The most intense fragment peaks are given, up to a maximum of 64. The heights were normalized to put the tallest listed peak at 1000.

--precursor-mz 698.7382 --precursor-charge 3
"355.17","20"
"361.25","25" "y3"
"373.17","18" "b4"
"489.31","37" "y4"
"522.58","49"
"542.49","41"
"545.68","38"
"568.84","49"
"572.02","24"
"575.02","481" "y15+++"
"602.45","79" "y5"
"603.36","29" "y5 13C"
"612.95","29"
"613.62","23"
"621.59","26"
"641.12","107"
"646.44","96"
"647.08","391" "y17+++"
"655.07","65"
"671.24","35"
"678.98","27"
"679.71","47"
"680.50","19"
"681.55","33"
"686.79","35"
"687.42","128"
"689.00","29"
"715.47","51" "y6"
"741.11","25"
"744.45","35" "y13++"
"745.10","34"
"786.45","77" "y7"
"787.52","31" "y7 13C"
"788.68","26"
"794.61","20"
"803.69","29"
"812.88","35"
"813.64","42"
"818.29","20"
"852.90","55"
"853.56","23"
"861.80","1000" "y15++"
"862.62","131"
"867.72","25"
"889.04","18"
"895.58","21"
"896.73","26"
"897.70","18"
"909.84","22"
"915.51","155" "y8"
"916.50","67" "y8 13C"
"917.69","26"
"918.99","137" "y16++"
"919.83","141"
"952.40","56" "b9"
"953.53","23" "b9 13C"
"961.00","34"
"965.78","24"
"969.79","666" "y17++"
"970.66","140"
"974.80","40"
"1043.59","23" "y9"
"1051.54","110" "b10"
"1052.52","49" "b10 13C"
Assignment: GVTDPHFVVVKEALLQTIK, 99%
PTMs: none; Chemical formula: C97H160N24O27; Monoisotopic mass: 2093.1885 Da; Share of listed intensity explained: 65%; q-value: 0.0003; Neutral mass: 2093.193 Da; Stretches of unproven order: G1-V2, P5-H6, F7-V9, T17-K19

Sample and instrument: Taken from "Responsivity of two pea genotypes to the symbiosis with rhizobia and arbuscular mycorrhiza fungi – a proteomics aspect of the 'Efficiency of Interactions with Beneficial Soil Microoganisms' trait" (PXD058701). The sample originates from Lathyrus oleraceus. Sample conditions: strain: k-3358 (low responsive); material: root; treatment: non-inoculated control; time: 4 weeks growth; medium: non-sterile soil. Peptides were produced with trypsin as the protease. Mass spectrometer LTQ Orbitrap, fragmentation CID. MS2 resolution: low (0.5 m/z tolerance).